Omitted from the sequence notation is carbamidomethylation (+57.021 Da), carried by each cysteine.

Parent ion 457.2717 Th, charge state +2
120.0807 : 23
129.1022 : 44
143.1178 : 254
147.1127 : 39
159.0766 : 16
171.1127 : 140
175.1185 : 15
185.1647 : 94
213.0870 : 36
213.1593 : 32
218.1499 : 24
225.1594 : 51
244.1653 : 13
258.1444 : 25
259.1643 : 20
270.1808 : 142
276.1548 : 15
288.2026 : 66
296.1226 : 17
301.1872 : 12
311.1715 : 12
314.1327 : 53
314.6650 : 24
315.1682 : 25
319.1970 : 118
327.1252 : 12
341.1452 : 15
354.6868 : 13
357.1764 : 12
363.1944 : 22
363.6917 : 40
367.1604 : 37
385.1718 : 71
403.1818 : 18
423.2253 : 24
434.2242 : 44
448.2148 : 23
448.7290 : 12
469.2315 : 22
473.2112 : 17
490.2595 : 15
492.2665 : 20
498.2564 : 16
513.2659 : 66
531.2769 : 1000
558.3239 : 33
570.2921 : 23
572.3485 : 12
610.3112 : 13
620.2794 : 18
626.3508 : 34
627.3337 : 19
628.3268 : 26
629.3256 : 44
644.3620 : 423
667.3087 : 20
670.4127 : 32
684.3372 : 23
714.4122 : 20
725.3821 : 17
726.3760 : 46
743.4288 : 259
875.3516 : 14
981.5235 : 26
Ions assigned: y1-H2O at 129.10, a2 at 143.12, y1 at 147.11, b2 at 171.11, internal LV-CO at 185.16, internal PD at 213.09, internal LV at 213.16, y2 at 218.15, b3 at 270.18, internal PDT-H2O at 296.12, y3-H2O at 301.19, internal PDT at 314.13, y3 at 319.20, internal PDTA at 385.17, y4 at 434.22, y5-H2O at 513.27, y5 at 531.28, y6-H2O at 626.35, y6-NH3 at 627.33, y6 at 644.36, y7 at 743.43
Assignment: GLVIPDTAK - 99%
Mods: none | Calculated mass: 912.5280 Da | Bond coverage: 7 of 8 | Source protein: Co-chaperonin GroES (groS, A0A0V8RY11) | Termini: one end was not made by the enzyme

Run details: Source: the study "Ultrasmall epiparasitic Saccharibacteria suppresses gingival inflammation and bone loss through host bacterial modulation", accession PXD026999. The sample derives from Schaalia odontolytica. The study asks how association with the ultrasmall epibiont Saccharibacteria (TM7) changes its host bacterium Schaalia odontolytica XH001 and its ability to induce periodontal inflammation. Cell wall proteomes of XH001 cultures with and without the TM7 epibiont (5 biological replicates each) were compared by nanoLC-MS/MS. Experimental condition: material: cell wall; medium: brain heart infusion (BHI) broth; time: 24 h growth; extract: mutanolysin-released cell wall proteins. Enzyme: trypsin. Instrument: Orbitrap Fusion.